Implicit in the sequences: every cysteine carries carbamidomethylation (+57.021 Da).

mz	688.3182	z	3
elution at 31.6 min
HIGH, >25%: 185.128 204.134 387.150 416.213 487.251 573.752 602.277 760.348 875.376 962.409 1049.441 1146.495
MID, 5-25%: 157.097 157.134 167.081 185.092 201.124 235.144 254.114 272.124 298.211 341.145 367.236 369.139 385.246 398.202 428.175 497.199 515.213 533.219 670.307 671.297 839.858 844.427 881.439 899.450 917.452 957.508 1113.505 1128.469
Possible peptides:
* IALSPSSSSSPSSDASDAPDGK (near certain)
Modifications: none; Calculated mass: 2061.9338 Da; Precursor neutral mass: 2061.933 Da
Ions assigned: 416.213 = y4, 1146.495 = y12, 185.128 = b2, 487.251 = y5, 760.348 = y8, 1049.441 = y11, 602.277 = y6, 962.409 = y10, 875.376 = y9, 204.134 = y2, 387.150 = int(PSSD), 573.752 = y12 2+, 157.134 = a2, 185.092 = int(SP), 917.452 = b10, 899.450 = b10-H2O, 201.124 = int(LS), 298.211 = b3, 254.114 = int(SPS-H2O), 385.246 = b4, 1128.469 = y12-H2O, 157.097 = int(SP-CO), 398.202 = y4-H2O, 341.145 = int(APDG), 671.297 = y7-H2O, 272.124 = int(SPS), 839.858 = y18 2+, 367.236 = b4-H2O, 533.219 = int(PSSSSS), 167.081 = int(SP-H2O)

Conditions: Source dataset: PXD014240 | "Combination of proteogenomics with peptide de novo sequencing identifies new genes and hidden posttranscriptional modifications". The sample is from Sordaria macrospora. Digestion was done with trypsin.